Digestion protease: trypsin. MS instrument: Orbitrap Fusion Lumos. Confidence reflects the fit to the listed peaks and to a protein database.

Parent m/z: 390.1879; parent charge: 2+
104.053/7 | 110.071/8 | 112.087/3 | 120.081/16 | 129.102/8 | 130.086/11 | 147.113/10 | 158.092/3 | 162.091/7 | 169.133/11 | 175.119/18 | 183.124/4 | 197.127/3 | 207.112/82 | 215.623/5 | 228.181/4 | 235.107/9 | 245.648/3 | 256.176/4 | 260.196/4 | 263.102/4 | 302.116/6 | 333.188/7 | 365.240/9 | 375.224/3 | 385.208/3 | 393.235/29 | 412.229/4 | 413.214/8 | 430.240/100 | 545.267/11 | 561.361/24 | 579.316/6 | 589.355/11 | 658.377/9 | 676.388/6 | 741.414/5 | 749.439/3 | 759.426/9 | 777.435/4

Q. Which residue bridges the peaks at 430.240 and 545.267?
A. Gap 115.027: aspartate (D), residue mass 115.027.

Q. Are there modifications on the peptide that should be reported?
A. Nope.

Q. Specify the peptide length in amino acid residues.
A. Residues: 7.

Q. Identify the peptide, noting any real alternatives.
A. SFDPSAR - firm, 98%

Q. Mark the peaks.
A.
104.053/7 ? | 110.071/8 ? | 112.087/3 immonium R-NH3 | 120.081/16 immonium F | 129.102/8 ? | 130.086/11 ? | 147.113/10 ? | 158.092/3 y1-NH3 | 162.091/7 ? | 169.133/11 ? | 175.119/18 y1 | 183.124/4 ? | 197.127/3 ? | 207.112/82 a2 | 215.623/5 y4++ | 228.181/4 ? | 235.107/9 b2 | 245.648/3 ? | 256.176/4 ? | 260.196/4 ? | 263.102/4 int. FD | 302.116/6 ? | 333.188/7 y3 | 365.240/9 ? | 375.224/3 ? | 385.208/3 ? | 393.235/29 ? | 412.229/4 y4-H2O | 413.214/8 y4-NH3 | 430.240/100 y4 | 545.267/11 y5 | 561.361/24 ? | 579.316/6 ? | 589.355/11 ? | 658.377/9 ? | 676.388/6 ? | 741.414/5 ? | 749.439/3 ? | 759.426/9 ? | 777.435/4 ?

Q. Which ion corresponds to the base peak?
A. Ion: y4. m/z: 430.240. Corresponds to the last 4 residues (PSAR), charge 1+.

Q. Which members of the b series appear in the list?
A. b2.

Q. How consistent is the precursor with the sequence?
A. Taking 390.1878 as the calculated m/z, the error equals +0.4 ppm.

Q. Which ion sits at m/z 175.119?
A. At m/z 175.119 the ion is y1, which denotes the last residue (R), charge 1+.